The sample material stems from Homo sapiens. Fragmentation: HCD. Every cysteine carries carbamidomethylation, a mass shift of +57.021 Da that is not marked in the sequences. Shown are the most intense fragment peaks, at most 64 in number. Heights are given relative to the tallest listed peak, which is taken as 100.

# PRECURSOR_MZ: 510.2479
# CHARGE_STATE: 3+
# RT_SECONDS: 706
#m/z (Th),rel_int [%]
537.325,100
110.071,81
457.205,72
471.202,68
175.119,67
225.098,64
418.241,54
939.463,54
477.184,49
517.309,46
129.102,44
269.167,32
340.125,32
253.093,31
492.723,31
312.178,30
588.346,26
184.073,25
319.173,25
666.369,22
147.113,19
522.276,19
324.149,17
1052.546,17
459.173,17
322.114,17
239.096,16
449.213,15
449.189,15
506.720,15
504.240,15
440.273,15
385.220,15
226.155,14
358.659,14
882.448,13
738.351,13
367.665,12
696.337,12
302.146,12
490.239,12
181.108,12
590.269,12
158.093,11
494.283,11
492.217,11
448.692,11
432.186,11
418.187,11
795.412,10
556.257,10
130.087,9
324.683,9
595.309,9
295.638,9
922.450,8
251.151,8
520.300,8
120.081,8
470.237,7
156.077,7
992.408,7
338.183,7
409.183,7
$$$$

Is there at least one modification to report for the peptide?
No, there is none to report.

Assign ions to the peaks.
110.07 immonium H | 158.09 y1-NH3 | 175.12 y1 | 225.10 a2 | 226.16 int. PK | 239.10 b4^2+ | 251.15 int. HL | 253.09 b2 | 269.17 y4^2+ | 295.64 b5^2+ | 312.18 y2 | 322.11 b3-H2O | 324.15 b6^2+ | 324.68 y5-H2O^2+ | 338.18 int. SHL | 340.13 b3 | 358.66 b7-H2O^2+ | 367.67 b7^2+ | 432.19 b8^2+ | 440.27 y3 | 449.19 a4 | 459.17 b4-H2O | 470.24 y8^2+ | 477.18 b4 | 504.24 precursor-H2O^3+ | 520.30 y4-NH3 | 537.33 y4 | 590.27 b5 | 595.31 y10^2+ | 666.37 y5 | 696.34 y12^2+ | 795.41 y6 | 882.45 y7 | 939.46 y8 | 992.41 b9 | 1052.55 y9

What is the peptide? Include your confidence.
  HDSHLGSEEPKHR	99%

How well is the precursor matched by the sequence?
Error +2.6 ppm vs. calculated m/z 510.2466.